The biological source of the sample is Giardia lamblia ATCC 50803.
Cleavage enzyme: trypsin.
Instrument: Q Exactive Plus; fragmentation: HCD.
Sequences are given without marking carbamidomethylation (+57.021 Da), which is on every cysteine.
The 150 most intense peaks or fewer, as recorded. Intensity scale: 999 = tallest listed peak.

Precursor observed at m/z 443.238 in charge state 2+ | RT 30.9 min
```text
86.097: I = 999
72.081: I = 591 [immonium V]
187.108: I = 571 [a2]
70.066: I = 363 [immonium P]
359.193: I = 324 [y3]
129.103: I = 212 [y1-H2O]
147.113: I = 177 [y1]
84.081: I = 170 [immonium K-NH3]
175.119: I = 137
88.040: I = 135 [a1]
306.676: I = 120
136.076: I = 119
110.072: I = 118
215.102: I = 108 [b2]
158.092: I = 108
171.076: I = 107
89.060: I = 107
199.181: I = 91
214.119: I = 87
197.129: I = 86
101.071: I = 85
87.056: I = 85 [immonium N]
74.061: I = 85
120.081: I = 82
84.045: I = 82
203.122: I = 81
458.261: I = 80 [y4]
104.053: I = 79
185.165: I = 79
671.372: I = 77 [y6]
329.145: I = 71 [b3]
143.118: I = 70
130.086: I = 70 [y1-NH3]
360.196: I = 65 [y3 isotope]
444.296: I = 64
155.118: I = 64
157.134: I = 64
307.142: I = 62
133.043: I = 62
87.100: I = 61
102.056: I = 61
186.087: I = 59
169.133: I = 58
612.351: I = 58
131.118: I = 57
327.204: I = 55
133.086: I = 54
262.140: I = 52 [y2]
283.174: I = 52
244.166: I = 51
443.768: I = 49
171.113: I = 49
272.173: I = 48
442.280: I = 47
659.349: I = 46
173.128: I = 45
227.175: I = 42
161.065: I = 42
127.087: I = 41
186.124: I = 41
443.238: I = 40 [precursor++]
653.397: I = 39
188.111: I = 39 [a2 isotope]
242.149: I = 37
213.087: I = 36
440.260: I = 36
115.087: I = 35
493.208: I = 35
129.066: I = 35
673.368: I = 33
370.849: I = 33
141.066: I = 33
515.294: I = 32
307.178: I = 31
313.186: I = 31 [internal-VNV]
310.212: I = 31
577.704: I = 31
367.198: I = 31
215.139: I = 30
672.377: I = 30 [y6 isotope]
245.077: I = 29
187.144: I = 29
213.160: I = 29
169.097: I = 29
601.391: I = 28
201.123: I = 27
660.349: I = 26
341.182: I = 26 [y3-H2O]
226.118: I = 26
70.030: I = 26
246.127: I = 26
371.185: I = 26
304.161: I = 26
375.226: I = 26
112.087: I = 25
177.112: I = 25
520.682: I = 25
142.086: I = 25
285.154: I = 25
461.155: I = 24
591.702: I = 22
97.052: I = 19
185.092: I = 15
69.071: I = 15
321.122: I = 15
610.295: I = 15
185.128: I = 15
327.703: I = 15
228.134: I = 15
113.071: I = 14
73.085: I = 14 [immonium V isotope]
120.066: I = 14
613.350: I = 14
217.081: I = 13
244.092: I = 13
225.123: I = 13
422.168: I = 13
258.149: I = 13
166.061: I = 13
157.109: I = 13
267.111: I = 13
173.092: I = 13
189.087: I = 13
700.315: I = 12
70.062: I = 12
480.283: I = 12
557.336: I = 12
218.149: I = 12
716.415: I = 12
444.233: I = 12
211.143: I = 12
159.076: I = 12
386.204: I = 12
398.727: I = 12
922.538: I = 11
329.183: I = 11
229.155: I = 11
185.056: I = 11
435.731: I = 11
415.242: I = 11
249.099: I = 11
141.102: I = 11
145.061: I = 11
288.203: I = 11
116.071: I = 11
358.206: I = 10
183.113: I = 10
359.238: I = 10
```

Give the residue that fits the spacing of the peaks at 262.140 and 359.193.
Delta = 97.053; match: proline (P) (residue mass 97.053).

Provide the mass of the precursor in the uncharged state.
884.461 Da, which is the difference m/z − 1.00728 multiplied by 2.

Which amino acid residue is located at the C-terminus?
Lysine, symbol K.

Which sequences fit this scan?
1. DVNVVPDK (confidence 0.99)

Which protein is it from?
Uncharacterized protein (GL50803_0014213, A8B470, Giardia intestinalis), residues 242 to 249.

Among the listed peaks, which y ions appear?
y1, y2, y3, y4 and y6.